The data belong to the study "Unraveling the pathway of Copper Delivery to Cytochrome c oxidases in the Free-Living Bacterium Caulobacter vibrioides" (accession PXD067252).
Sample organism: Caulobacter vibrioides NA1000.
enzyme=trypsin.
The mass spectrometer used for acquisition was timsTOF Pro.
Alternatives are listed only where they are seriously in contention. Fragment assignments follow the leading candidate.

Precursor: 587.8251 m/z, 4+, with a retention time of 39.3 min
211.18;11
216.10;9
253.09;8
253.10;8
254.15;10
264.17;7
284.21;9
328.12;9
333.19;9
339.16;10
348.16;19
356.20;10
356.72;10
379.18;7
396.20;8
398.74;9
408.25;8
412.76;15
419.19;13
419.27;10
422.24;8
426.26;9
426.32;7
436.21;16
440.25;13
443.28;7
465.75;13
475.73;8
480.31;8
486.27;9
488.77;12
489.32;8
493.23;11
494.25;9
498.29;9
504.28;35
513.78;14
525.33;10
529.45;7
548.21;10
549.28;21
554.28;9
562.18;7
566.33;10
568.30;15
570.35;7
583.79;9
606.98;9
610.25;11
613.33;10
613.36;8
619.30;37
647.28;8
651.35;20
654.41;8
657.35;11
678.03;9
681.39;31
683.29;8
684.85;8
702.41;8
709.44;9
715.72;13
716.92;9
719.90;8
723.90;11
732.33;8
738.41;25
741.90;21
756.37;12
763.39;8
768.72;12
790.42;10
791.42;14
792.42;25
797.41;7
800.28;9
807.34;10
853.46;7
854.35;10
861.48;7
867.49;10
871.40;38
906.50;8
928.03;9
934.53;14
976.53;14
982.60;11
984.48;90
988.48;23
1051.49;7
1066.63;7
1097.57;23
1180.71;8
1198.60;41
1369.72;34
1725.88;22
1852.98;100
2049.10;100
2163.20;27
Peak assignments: 504.28 (y4) | 619.30 (y5 +D) | 756.37 (y6 +H) | 871.40 (y7 +D) | 436.21 (y7²⁺) | 984.48 (y8 +L) | 1097.57 (y9 +L) | 549.28 (y9²⁺) | 1198.60 (y10 +T) | 684.85 (y12²⁺ +GL) | 1852.98 (y16) | 976.53 (y17²⁺ +V) | 651.35 (y17³⁺) | 2049.10 (y18 +P) | 867.49 (b8) | 486.27 (y4-H2O) | 854.35 (y7-NH3) | 440.25 (int(PVKD))
Candidate: SVIPVKDQLGLTLLDHDETVR
Estimated confidence: firm, 99%
Modified residues: none; Elemental formula: C103H174N28O34; Error: -1.5 ppm; Cleavages seen: 12 of 20; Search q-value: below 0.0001; Protein: 3-ketoacyl-CoA thiolase (CCNA_00075, A0A0H3C565); Residues: 189-209; Residues the ladder does not order: S1-I3, K6-Q8, G10-L11, E18-R21